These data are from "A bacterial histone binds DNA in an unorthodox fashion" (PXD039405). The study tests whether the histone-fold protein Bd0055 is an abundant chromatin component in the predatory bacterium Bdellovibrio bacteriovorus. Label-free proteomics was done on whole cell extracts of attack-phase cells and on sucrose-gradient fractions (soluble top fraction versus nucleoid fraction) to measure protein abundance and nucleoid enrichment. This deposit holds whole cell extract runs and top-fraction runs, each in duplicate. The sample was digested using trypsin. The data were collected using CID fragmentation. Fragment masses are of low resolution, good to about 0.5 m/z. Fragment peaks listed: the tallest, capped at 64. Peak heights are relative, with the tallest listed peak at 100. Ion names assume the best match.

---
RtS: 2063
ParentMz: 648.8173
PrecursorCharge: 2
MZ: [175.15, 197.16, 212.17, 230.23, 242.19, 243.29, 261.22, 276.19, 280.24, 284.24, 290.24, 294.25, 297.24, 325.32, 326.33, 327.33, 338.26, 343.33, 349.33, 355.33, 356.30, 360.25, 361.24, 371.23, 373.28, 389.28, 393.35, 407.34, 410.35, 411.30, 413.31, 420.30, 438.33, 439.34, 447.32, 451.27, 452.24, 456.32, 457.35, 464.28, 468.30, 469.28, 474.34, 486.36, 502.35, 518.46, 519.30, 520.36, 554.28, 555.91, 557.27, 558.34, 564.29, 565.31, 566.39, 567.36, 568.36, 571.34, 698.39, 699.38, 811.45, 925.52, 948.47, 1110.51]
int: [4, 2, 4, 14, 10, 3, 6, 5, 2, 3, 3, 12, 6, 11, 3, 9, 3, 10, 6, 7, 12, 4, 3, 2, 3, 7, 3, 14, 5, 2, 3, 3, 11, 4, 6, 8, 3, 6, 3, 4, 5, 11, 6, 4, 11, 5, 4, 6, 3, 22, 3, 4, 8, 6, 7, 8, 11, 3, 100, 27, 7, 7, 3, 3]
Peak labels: 175.15 y1, 349.33 y3, 464.28 y4, 698.39 y6, 811.45 y7, 925.52 y8, 1110.51 y10, 555.91 y10++, 486.36 b5, 948.47 b9, 447.32 y4-NH3, 355.33 b4-NH3, 468.30 b5-H2O, 469.28 b5-NH3, 699.38 y6 isotope
Peptide: SVGQNIPHDSSR 99%
PTMs: none; Error: -1.4 ppm; Explained intensity: 43%; Cleavages seen: 7 of 11; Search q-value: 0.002; Stretches of unproven order: S1-V2, G3-Q4, P7-H8